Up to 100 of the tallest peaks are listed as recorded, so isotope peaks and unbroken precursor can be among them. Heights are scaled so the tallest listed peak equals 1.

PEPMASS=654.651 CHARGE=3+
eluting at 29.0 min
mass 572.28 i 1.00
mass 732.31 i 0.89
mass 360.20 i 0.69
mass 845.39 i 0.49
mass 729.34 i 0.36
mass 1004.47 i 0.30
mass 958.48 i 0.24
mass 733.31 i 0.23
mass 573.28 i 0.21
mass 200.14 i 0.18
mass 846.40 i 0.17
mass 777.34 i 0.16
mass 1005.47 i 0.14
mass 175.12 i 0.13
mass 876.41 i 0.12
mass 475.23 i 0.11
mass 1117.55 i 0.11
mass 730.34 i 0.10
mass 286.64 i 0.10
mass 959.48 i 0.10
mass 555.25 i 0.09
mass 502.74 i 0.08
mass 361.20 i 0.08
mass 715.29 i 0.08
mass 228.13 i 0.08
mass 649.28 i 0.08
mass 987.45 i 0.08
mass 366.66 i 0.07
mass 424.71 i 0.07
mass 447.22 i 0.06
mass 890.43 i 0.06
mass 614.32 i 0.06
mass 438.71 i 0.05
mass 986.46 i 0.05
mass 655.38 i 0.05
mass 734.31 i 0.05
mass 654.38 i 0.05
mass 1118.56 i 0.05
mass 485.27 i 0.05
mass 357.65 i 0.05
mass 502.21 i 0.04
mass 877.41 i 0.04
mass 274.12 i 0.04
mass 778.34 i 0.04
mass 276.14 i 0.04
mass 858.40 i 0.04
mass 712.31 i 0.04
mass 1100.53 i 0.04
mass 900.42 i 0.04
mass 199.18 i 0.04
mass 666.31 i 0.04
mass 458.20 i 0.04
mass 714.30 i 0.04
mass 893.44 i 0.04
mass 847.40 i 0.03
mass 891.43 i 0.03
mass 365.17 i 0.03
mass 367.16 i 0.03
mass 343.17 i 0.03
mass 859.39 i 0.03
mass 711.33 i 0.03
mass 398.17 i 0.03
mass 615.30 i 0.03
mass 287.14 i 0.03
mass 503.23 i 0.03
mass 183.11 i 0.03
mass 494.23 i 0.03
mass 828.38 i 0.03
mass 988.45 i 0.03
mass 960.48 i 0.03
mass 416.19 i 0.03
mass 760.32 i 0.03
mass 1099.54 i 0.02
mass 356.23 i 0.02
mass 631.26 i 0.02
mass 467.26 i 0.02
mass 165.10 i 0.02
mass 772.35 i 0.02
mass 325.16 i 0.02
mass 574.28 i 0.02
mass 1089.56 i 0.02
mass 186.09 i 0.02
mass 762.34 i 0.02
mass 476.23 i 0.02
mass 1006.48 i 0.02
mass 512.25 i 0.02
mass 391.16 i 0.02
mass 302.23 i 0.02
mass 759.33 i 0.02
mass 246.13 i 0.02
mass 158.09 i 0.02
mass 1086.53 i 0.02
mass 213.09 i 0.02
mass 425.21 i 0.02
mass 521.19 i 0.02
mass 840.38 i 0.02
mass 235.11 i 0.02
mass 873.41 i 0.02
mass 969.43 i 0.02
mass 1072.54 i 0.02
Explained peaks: [(175.12, "y1 +R"), (360.20, "y3 +GQ"), (475.23, "y4 +D"), (572.28, "y5 +P"), (286.64, "y5²⁺"), (732.31, "y6 +C(+57.02)"), (366.66, "y6²⁺"), (845.39, "y7 +L"), (958.48, "y8 +L"), (1086.53, "y9 +Q"), (228.13, "b2 +NL"), (356.23, "b3 +K"), (485.27, "b4 +E"), (614.32, "b5 +E"), (729.34, "b6 +D"), (365.17, "b6²⁺"), (876.41, "b7 +F"), (438.71, "b7²⁺"), (1004.47, "b8 +Q"), (502.74, "b8²⁺"), (1117.55, "b9 +L"), (158.09, "y1-NH3"), (343.17, "y3-NH3"), (458.20, "y4-NH3"), (555.25, "y5-NH3"), (714.30, "y6-H2O"), (715.29, "y6-NH3"), (357.65, "y6-H2O²⁺"), (666.31, "y11-NH3²⁺"), (467.26, "b4-H2O"), (711.33, "b6-H2O"), (712.31, "b6-NH3"), (858.40, "b7-H2O"), (986.46, "b8-H2O"), (987.45, "b8-NH3"), (494.23, "b8-NH3²⁺"), (1099.54, "b9-H2O"), (1100.53, "b9-NH3"), (200.14, "a2"), (1089.56, "a9"), (186.09, "internal GQ"), (213.09, "internal PD"), (246.13, "internal LC(+57.02)-CO"), (274.12, "internal LC(+57.02)"), (276.14, "internal FQ"), (391.16, "internal DFQ"), (398.17, "internal PDGQ"), (502.21, "internal KEED"), (287.14, "y5²⁺ iso1"), (361.20, "y3 iso1"), (367.16, "y6²⁺ iso1"), (476.23, "y4 iso1"), (573.28, "y5 iso1"), (574.28, "y5 iso2"), (730.34, "b6 iso1"), (733.31, "y6 iso1"), (734.31, "y6 iso2"), (846.40, "y7 iso1"), (847.40, "y7 iso2"), (859.39, "b7-H2O iso1"), (877.41, "b7 iso1"), (959.48, "y8 iso1"), (960.48, "y8 iso2"), (988.45, "b8-NH3 iso1"), (1005.47, "b8 iso1"), (1006.48, "b8 iso2"), (1118.56, "b9 iso1")]
Candidate peptides:
- NLKEEDFQLLC(+57.02)PDGQR: near certain, 99%
Mods: carbamidomethylation on C11
Elemental formula: C83H132N24O29S
Monoisotopic mass: 1960.9313 Da
Explained intensity: 86%
Bonds covered: 13 of 15
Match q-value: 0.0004

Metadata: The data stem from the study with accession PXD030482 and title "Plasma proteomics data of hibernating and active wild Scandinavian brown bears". Organism of origin: Ursus arctos arctos. Conditions of this sample: material: blood plasma (EDTA); extract: 50K MWCO filter permeate. Digestion was done with trypsin. The measurements used Q Exactive HF as the mass spectrometer and HCD for fragmentation.